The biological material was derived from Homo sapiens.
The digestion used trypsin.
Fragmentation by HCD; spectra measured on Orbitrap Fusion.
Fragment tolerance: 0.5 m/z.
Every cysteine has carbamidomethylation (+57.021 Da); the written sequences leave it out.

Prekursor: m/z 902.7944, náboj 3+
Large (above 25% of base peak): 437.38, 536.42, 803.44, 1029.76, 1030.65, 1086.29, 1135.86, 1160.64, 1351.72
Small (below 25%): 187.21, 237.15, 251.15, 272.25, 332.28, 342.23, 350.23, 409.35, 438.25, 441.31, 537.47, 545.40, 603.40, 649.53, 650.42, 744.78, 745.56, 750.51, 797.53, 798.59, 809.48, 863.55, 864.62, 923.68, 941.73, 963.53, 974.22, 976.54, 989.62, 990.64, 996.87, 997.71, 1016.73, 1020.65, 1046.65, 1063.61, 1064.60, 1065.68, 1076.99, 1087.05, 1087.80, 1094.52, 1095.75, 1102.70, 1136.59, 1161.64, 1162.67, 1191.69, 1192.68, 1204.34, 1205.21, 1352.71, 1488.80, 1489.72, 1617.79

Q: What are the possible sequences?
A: SVIHVLPDEVEHCQSILFSMLPR (confident)

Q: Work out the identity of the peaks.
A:
b2	187.21
y2	272.25
a4	409.35
b4	437.38
b4 iso1	438.25
b5	536.42
b5 iso1	537.47
b10^2	545.40
y5	603.40
b6	649.53
y12^2	744.78
y6	750.51
y20^3	803.44
y13^2	809.48
y7	863.55
y7 iso1	864.62
y15^2	923.68
y8	976.54
y17-H2O^2	1020.65
y17^2	1029.76
y9-NH3	1046.65
y9	1063.61
y9 iso1	1064.60
y18^2	1086.29
y19^2	1135.86
y10	1191.69
y10 iso1	1192.68
y20^2	1204.34
y11	1351.72
y11 iso1	1352.71
y12	1488.80
y12 iso1	1489.72
y13	1617.79

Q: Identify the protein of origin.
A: Phosphorylase b kinase regulatory subunit alpha, liver isoform (PHKA2, P46019), residues 226 to 248.

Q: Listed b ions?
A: b2, b4, b5, b6 and b10.